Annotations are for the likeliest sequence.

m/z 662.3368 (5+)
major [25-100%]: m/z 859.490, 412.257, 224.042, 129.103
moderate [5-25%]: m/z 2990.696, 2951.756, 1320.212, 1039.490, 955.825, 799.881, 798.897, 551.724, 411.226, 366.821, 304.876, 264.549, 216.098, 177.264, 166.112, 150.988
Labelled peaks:
412.257 → y(4)
1039.490 → y(10)
799.881 → y(15)^2
798.897 → b(13)^2
129.103 → y(1)-H2O
Candidates, best first:
1. IKIENM(ox)REQHTSIISQESKPADNETPPAK: uncertain

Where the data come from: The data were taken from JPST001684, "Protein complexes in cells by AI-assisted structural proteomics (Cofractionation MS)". The sample material stems from Bacillus subtilis subsp. subtilis str. 168. Experimental condition: strain: 168. Proteolytic enzyme: trypsin. Tandem mass spectra were obtained on Q Exactive.